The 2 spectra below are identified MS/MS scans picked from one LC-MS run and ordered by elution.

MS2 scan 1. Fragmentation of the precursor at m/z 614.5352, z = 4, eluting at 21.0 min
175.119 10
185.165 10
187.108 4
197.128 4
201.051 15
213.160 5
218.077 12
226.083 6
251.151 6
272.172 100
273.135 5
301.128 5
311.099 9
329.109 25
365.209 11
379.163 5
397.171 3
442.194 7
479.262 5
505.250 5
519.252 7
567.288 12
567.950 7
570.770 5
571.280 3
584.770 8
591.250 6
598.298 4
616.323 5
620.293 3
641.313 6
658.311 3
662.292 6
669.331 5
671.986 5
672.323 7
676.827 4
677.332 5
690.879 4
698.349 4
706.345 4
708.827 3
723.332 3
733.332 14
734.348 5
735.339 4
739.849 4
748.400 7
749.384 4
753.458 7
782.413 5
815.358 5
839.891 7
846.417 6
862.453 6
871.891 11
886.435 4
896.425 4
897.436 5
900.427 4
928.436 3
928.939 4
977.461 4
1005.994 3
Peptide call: (fo)-GDQIITGYRDHGHMLAAGM(ox)DPR, 85%
Marked peaks: y1 (175.119); b2 (201.051); y2 (272.172); b3-H2O (311.099); b3 (329.109); b4 (442.194); y5 (591.250); y6-CH4SO (598.298); b18^3 (641.313); y6 (662.292); y7-CH4SO (669.331); y18^3 (671.986); y18^3+i (672.323); y7 (733.332); b13^2 (739.849); y8-CH4SO (782.413); y8 (846.417); y15^2 (871.891); b16^2 (897.436); y9 (977.461)

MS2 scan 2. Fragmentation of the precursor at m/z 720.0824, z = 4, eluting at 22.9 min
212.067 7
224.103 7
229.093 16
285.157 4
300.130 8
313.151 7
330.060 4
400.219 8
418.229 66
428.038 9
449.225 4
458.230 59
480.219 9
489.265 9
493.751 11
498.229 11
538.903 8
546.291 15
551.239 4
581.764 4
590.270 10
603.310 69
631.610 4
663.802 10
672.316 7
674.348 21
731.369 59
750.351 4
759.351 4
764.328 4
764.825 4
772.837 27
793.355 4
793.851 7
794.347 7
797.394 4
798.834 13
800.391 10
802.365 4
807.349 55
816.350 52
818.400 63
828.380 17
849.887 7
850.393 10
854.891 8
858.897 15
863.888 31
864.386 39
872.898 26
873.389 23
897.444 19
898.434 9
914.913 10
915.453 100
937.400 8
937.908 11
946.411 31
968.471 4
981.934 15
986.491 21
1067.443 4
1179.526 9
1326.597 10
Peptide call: NNAGGHYNHTLFW(diox)SLM(ox)APSGAGGAPSSK, 90%
Marked peaks: b2-NH3 (212.067); b2 (229.093); b3 (300.130); internal APSG (313.151); y4-H2O (400.219); y4 (418.229); y11-H2O^2 (449.225); y11^2 (458.230); y5 (489.265); y12^2 (493.751); y6 (546.291); b11^2 (590.270); y7 (603.310); b12^2 (663.802); y8 (674.348); y9 (731.369); b13-NH3^2 (764.328); b13-NH3^2+i (764.825); b13^2 (772.837); y10-H2O (800.391); b14-H2O^2 (807.349); b14^2 (816.350); y10 (818.400); y17^2 (849.887); y17^2+i (850.393); b15-H2O^2 (863.888); b15-NH3^2 (864.386); b15^2 (872.898); y11-H2O (897.444); y11-NH3 (898.434); y11 (915.453); b16-H2O^2 (937.400); b16-NH3^2 (937.908); b16^2 (946.411); y12-H2O (968.471); b17^2 (981.934); y12 (986.491); b11 (1179.526); b12 (1326.597)

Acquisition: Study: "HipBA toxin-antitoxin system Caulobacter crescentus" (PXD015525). Source species: Caulobacter vibrioides NA1000. The sample: strain: NA1000; material: cells; genotype: wild type; time: exponential phase; medium: PYE; extract: SCX fraction, IMAC phosphopeptide enrichment. Protease: trypsin. The spectra come from Q Exactive, and fragmentation was by HCD.